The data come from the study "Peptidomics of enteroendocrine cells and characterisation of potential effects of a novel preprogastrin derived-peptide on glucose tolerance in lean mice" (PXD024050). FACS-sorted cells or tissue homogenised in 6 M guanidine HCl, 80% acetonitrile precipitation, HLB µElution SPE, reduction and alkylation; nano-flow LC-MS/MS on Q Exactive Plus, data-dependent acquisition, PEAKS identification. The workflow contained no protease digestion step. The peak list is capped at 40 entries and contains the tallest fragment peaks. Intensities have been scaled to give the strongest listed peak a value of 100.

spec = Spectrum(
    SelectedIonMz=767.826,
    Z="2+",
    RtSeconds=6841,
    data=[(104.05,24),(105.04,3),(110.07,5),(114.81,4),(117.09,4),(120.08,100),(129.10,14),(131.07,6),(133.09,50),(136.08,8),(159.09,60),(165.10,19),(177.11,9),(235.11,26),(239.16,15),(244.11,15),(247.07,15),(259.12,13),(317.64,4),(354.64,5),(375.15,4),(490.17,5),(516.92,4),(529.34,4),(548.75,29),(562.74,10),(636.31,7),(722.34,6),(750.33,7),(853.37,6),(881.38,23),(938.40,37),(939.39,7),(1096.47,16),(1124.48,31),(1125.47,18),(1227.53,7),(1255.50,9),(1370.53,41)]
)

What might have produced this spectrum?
{"ISDRDYMGWMDF-[Amidated]": "firm, 99%"}

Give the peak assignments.
y(1) +F-[Amidated] (165.10), b(6) (750.33), b(7) +M (881.38), b(8) +G (938.40), b(9) +W (1124.48), b(9)++ (562.74), b(10) +M (1255.50), b(11) +D (1370.53), a(6) (722.34), internal GW (244.11), internal MD (247.07), internal GWMD (490.17), imm M (104.05), imm F (120.08), imm Y (136.08), imm W (159.09)

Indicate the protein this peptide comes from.
Cholecystokinin (Cck, P09240), residues 92 to 103.